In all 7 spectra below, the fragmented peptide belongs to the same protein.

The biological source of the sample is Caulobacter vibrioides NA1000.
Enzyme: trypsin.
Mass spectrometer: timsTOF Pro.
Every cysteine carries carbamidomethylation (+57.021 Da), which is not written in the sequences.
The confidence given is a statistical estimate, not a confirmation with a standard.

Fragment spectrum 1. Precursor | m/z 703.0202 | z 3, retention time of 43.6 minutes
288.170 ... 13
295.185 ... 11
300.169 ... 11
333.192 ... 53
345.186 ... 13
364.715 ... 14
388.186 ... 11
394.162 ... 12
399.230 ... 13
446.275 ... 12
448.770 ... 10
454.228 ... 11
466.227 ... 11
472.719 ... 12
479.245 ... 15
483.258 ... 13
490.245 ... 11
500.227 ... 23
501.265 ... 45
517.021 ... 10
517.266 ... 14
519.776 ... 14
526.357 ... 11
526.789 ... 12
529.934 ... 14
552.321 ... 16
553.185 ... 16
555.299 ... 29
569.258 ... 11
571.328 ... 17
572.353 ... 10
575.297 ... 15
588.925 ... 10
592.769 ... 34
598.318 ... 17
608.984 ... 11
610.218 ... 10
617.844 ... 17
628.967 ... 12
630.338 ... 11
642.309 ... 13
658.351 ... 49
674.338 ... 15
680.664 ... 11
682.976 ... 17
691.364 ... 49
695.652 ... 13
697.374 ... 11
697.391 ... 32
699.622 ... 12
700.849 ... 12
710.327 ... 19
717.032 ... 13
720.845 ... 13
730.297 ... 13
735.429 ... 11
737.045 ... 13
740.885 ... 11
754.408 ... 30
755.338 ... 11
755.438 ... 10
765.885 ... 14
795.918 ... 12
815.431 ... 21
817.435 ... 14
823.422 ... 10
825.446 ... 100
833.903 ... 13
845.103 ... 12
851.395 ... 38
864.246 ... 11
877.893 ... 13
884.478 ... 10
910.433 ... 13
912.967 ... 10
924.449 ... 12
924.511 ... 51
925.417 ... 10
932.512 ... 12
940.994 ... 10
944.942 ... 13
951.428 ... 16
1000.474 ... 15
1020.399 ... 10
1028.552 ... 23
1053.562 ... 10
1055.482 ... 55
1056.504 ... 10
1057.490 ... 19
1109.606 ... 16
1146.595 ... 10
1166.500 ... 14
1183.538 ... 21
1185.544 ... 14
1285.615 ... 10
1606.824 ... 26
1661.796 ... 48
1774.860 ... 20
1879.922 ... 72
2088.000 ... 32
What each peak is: 333.192 y(2) +WK; 446.275 y(3) +L; 691.364 y(5) +NM; 851.395 y(6) +C; 1055.482 y(8) +GF; 1183.538 y(9) +Q; 388.186 b(4); 501.265 b(5) +L; 598.318 b(6) +P; 697.391 b(7) +V; 754.408 b(8) +G; 825.446 b(9) +A; 924.511 b(10) +V; 526.789 b(11)++ +Q; 1109.606 b(12) +G; 555.299 b(12)++; 1661.796 b(16); 1774.860 b(17) +L; 674.338 y(5)-NH3; 1166.500 y(9)-NH3; 483.258 b(5)-H2O
Possible sequences: {"KSDGLPVGAVQGFCNMLWK": "99%"}

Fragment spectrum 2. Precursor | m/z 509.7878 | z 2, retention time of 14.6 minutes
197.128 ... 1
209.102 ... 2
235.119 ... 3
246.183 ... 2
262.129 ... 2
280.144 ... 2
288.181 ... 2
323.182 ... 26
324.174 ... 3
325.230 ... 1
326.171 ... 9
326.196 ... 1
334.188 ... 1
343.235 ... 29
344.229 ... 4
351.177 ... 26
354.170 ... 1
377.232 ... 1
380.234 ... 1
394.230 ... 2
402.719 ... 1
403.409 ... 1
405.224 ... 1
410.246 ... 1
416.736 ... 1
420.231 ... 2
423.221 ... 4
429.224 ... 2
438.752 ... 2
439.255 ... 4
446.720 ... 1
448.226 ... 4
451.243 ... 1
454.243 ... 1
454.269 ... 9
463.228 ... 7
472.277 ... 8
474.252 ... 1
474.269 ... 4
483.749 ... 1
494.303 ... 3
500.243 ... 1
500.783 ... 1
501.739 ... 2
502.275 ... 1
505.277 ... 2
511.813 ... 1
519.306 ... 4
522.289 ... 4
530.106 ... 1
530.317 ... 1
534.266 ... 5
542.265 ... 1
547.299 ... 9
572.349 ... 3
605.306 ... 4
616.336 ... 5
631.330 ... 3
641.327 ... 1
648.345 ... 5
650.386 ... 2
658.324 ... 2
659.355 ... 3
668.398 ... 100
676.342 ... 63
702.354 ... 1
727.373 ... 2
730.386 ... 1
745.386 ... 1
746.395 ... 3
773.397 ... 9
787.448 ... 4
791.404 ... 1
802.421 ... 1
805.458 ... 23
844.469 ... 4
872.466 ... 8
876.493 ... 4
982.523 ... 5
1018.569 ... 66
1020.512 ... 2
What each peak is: 246.183 y(2) +VK; 343.235 y(3) +P; 472.277 y(4) +E; 668.398 y(6) +PV; 805.458 y(7) +H; 876.493 y(8) +A; 438.752 y(8)++; 474.269 y(9)++ +A; 351.177 b(4); 448.226 b(5) +P; 547.299 b(6) +V; 676.342 b(7) +E; 773.397 b(8) +P; 872.466 b(9) +V; 454.269 y(4)-H2O; 650.386 y(6)-H2O; 787.448 y(7)-H2O; 394.230 y(7)-H2O++; 658.324 b(7)-H2O; 323.182 a(4); 519.306 a(6); 648.345 a(7); 844.469 a(9); 500.783 precursor-H2O++; 1018.569 precursor; 197.128 internal PV; 209.102 internal AH; 235.119 internal HP; 326.171 internal PVE; 334.188 internal HPV; 405.224 internal AHPV; 423.221 internal PVEP; 463.228 internal HPVE; 522.289 internal PVEPV
Possible sequences: {"AAAHPVEPVK": "99%"}

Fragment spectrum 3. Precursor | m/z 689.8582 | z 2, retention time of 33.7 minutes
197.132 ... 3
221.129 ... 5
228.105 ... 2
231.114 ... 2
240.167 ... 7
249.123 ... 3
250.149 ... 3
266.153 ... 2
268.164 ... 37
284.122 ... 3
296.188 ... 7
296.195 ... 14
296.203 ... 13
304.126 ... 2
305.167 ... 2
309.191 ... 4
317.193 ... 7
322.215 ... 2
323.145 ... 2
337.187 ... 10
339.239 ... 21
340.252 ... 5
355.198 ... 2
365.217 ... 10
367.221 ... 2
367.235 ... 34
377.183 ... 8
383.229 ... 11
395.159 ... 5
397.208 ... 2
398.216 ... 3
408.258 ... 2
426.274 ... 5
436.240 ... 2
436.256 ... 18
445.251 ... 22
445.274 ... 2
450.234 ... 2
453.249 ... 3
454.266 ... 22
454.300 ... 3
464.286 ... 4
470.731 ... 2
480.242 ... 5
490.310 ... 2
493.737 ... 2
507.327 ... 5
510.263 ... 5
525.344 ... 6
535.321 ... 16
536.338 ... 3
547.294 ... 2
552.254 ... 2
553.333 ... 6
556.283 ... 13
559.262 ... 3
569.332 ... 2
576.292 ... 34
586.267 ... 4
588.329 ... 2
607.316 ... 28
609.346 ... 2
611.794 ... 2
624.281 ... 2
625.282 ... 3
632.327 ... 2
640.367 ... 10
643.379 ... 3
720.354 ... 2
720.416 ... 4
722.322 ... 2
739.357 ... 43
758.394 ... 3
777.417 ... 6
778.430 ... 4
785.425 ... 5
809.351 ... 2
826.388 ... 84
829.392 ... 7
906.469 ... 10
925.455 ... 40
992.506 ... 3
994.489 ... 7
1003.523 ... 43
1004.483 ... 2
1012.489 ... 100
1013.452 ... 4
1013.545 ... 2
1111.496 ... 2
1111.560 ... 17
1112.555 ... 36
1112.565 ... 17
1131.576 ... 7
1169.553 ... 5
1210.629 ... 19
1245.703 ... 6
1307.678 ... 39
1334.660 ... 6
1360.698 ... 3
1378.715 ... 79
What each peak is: 317.193 y(3) +AAR; 445.251 y(5) +GA; 576.292 y(6) +M; 739.357 y(7) +Y; 826.388 y(8) +S; 925.455 y(9) +V; 1012.489 y(10) +S; 1111.560 y(11) +V; 556.283 y(11)++; 1210.629 y(12) +V; 1307.678 y(13) +P; 268.164 b(3) +APV; 367.235 b(4) +V; 454.266 b(5) +S; 553.333 b(6) +V; 640.367 b(7) +S; 559.262 y(6)-NH3; 722.322 y(7)-NH3; 436.256 b(5)-H2O; 535.321 b(6)-H2O; 785.425 b(8)-H2O; 240.167 a(3); 339.239 a(4); 426.274 a(5); 1378.715 precursor; 296.195 internal PVV; 383.229 internal PVVS; 569.332 internal PVVSVS; 1112.565 y(11) isotope
Possible sequences: {"APVVSVSYMGAAAR": "99%"}
Probably mixed in: TFQPEGLPAYTR (2+, m/z 690.36): 249.123 b(2); 377.183 b(3); 510.263 y(4); 607.316 y(5); 906.469 y(8); 1003.523 y(9); 1131.576 y(10)

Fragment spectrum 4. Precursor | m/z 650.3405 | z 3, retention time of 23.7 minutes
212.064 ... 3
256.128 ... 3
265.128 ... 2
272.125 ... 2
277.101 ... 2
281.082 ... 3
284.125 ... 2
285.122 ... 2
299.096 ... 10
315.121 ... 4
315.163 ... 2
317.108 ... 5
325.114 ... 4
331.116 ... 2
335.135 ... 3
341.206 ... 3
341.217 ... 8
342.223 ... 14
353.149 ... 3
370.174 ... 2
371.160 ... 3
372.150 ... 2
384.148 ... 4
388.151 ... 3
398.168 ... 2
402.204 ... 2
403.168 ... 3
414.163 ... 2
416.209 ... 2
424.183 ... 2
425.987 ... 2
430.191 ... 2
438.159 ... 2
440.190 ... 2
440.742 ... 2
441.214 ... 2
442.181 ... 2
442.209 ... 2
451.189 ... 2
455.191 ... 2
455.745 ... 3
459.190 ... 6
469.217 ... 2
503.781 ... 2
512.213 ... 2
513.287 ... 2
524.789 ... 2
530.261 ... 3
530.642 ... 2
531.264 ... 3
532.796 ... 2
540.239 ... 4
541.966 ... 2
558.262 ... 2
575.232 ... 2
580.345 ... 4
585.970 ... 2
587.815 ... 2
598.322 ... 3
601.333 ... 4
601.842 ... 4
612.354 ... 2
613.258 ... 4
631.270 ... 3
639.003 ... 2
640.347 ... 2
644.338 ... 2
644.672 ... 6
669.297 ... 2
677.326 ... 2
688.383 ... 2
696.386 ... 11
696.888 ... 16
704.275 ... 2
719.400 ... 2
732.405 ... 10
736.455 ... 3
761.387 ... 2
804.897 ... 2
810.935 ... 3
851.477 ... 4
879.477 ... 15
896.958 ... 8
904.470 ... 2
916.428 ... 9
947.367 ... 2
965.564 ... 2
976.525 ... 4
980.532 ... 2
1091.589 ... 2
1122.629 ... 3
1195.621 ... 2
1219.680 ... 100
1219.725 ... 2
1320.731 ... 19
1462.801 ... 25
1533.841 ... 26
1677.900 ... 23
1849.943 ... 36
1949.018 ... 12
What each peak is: 341.217 y(3) +PPK; 580.345 y(6) +PAA; 736.455 y(7) +R; 851.477 y(8) +D; 1122.629 y(11) +GTL; 1219.680 y(12) +P; 1320.731 y(13) +T; 696.386 y(14)++ +A; 1462.801 y(15) +A; 1533.841 y(16) +A; 810.935 y(17)++ +S; 1677.900 y(18) +G; 896.958 y(19)++ +D; 1849.943 y(20) +G; 272.125 b(3) +VGD; 558.262 b(7); 804.897 b(18)++; 524.789 y(10)-NH3++; 601.333 y(12)-H2O++; 398.168 b(5)-H2O; 540.239 b(7)-H2O; 530.261 a(7); 644.338 precursor-H2O+++; 644.672 precursor-NH3+++; 1949.018 precursor; 256.128 internal TPG; 317.108 internal GDGS; 696.888 y(14)++ isotope
Possible sequences: {"VGDGSAAATPGTLDRPAAPPK": "99%"}

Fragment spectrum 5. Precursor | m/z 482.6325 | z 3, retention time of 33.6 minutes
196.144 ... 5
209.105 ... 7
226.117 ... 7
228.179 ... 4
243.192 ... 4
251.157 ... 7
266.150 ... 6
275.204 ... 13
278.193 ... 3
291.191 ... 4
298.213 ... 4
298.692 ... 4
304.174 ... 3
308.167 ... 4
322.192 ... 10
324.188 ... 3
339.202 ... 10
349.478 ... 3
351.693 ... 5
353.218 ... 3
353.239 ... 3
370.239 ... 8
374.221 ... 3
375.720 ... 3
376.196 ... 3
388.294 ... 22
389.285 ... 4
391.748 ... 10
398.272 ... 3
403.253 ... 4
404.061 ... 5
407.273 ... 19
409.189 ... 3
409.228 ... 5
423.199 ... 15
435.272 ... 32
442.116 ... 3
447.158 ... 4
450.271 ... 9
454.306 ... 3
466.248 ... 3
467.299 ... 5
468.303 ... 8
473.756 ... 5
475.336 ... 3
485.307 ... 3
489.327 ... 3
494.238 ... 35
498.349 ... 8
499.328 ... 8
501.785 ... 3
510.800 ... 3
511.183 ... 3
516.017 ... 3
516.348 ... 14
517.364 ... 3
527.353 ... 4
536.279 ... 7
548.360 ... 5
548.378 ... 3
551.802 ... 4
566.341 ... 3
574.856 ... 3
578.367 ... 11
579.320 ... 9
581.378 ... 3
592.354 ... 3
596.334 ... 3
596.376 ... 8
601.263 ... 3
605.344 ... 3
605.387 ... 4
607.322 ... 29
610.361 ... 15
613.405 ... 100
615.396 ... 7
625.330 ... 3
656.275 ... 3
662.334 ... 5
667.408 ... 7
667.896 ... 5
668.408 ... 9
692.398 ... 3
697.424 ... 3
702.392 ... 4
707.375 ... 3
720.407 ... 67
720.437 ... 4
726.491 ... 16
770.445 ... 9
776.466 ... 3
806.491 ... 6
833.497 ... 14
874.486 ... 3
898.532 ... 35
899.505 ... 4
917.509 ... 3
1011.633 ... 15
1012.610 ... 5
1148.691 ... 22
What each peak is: 275.204 y(2) +KK; 388.294 y(3) +L; 516.348 y(4) +Q; 613.405 y(5) +P; 726.491 y(6) +I; 898.532 y(8) +GD; 1011.633 y(9) +I; 1148.691 y(10) +H; 610.361 y(11)++ +A; 298.213 b(3) +LLA; 435.272 b(4) +H; 548.360 b(5) +I; 605.387 b(6) +G; 720.407 b(7) +D; 833.497 b(8) +I; 499.328 y(4)-NH3; 596.376 y(5)-NH3; 298.692 y(5)-NH3++; 702.392 b(7)-H2O; 209.105 internal AH; 339.202 internal IPQ; 423.199 internal HIGD; 467.299 internal PQLK
Possible sequences: {"LLAHIGDIPQLKK": "99%"}

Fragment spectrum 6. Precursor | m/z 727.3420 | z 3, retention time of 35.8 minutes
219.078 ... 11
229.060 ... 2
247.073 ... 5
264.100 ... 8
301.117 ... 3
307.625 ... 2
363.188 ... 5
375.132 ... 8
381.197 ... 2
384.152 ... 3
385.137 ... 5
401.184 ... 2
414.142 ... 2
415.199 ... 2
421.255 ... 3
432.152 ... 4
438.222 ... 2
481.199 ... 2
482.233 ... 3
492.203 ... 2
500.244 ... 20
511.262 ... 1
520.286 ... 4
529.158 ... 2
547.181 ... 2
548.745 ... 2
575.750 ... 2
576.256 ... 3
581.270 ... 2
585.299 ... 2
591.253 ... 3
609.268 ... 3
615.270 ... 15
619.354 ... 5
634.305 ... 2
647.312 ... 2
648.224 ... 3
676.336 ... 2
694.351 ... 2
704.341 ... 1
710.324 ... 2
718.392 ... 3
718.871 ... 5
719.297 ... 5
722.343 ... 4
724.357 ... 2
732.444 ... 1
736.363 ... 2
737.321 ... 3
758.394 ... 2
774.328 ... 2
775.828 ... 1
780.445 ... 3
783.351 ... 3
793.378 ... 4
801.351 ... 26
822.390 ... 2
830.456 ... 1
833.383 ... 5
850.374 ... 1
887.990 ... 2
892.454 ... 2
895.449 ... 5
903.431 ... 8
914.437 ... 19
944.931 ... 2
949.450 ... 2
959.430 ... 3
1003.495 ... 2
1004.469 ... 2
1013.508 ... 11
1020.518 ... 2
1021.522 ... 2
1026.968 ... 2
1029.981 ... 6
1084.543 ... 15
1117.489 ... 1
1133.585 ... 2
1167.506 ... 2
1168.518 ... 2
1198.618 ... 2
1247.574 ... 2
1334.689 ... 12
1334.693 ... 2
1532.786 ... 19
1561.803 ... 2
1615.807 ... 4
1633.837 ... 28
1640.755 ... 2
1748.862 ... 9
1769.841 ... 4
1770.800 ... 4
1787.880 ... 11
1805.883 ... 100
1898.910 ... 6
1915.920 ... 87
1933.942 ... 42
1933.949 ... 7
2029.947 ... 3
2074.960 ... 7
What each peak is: 363.188 y(3) +SEK; 500.244 y(4) +H; 615.270 y(5) +D; 801.351 y(6) +W; 401.184 y(6)++; 914.437 y(7) +I; 1013.508 y(8) +V; 1084.543 y(9) +A; 1334.689 y(11) +HL; 1532.786 y(13) +PT; 1633.837 y(14) +T; 1748.862 y(15) +D; 1805.883 y(16) +G; 903.431 y(16)++; 1933.942 y(17) +Q; 247.073 b(2) +DM; 375.132 b(3) +Q; 432.152 b(4) +G; 547.181 b(5) +D; 648.224 b(6) +T; 492.203 b(9)++ +PTH; 548.745 b(10)++ +L; 1167.506 b(11) +A; 482.233 y(4)-H2O; 783.351 y(6)-H2O; 758.394 y(13)-NH3++; 1615.807 y(14)-H2O; 1787.880 y(16)-H2O; 1915.920 y(17)-H2O; 229.060 b(2)-H2O; 414.142 b(4)-H2O; 575.750 b(11)-NH3++; 219.078 a(2); 301.117 internal QGD; 415.199 internal IWD; 421.255 internal HLAV; 520.286 internal PTHLA; 619.354 internal PTHLAV; 1168.518 b(11) isotope
Possible sequences: {"DMQGDTPTHLAVIWDHSEK": "99%"}

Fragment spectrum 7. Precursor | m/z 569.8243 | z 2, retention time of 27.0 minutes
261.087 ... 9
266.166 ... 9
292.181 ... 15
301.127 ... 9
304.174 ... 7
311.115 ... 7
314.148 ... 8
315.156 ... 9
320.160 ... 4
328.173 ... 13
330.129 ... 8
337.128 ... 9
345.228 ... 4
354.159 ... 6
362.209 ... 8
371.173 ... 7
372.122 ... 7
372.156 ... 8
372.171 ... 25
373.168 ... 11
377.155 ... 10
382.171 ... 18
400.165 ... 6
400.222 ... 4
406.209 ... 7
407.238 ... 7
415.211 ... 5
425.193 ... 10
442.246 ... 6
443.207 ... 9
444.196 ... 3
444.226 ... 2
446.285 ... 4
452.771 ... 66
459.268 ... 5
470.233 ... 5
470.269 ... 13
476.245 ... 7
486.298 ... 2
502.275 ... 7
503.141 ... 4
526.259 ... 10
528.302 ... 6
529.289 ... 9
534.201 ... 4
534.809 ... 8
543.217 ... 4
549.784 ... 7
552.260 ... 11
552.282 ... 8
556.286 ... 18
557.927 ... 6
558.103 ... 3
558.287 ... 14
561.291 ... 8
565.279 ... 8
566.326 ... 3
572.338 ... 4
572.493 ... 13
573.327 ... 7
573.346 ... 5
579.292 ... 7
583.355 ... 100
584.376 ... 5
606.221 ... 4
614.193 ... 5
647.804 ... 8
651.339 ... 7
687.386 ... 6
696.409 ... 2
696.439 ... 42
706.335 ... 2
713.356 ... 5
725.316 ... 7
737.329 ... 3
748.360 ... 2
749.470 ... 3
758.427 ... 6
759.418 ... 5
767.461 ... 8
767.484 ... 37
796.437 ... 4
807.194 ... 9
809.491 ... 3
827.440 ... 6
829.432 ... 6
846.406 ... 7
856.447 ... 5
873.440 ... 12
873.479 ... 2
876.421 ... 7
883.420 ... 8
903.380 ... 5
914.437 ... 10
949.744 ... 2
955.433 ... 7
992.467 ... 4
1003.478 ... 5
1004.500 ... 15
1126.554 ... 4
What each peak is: 486.298 y(4); 583.355 y(5) +P; 292.181 y(5)++; 696.439 y(6) +L; 767.484 y(7) +A; 452.771 y(8)++ +H; 372.171 b(3) +AYH; 443.207 b(4) +A; 556.286 b(5) +L; 566.326 y(5)-NH3; 749.470 y(7)-H2O; 354.159 b(3)-H2O; 425.193 b(4)-H2O; 415.211 a(4)
Possible sequences: {"AYHALPPLTR": "99%"}

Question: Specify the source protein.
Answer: DNA polymerase I (polA, A0A0H3CCK5).

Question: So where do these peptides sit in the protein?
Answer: AYHALPPLTR (36-45), KSDGLPVGAVQGFCNMLWK (46-64), DMQGDTPTHLAVIWDHSEK (68-86), VGDGSAAATPGTLDRPAAPPK (304-324), APVVSVSYMGAAAR (325-338), AAAHPVEPVK (339-348), LLAHIGDIPQLKK (744-756).

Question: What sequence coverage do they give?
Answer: The covered part amounts to 106 of 963 residues (11%).